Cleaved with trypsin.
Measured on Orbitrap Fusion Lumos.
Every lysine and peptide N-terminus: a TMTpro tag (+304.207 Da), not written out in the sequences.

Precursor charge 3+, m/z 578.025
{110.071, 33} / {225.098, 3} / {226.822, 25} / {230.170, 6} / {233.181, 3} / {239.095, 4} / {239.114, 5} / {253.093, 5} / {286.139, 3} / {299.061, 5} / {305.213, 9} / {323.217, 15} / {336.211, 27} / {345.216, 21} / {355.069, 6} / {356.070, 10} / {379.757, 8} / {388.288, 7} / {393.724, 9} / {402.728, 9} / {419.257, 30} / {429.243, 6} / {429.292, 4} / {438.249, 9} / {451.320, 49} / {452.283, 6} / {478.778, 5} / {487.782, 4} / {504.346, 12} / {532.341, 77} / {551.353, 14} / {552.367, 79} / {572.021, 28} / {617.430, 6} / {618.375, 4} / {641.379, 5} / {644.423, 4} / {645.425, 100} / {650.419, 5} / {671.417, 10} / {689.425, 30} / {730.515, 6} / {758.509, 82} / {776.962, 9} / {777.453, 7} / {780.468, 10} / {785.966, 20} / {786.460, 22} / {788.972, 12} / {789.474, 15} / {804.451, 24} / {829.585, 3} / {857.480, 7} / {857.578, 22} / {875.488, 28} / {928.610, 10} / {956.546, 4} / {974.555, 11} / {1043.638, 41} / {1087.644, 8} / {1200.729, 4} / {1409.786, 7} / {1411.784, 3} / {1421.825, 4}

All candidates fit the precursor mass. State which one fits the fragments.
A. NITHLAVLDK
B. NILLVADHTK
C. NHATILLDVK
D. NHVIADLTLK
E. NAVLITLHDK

B, sequence NILLVADHTK. Per candidate, the matched b and y ions number 5 for A, 20 for B, 3 for C, 3 for D and 3 for E.

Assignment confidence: 0.99
Peak annotations:
b3+: 645.425
b4+: 758.509
y2+: 552.367
b2+: 532.341
y1+: 451.320
b7+: 1043.638
H immonium: 110.071
b1+: 419.257
y3+: 689.425
prec-H2O+++: 572.021
y5+: 875.488
y3-H2O++: 336.211
y4+: 804.451
b5+: 857.578
y3++: 345.216
a2+: 504.346
y6+: 974.555
b6+: 928.610
y3-H2O+: 671.417
y4++: 402.728
cleaved tag: 305.213
y5++: 438.249
y4-H2O++: 393.724
y7+: 1087.644
y5-H2O+: 857.480
a4+: 730.515
a3+: 617.430
y5-H2O++: 429.243
internal HT: 239.114
y6-H2O++: 478.778
internal DH: 253.093
b9++: 641.379
y8+: 1200.729
y6-H2O+: 956.546
y6++: 487.782
internal DH-CO: 225.098
internal VAD: 286.139
a5+: 829.585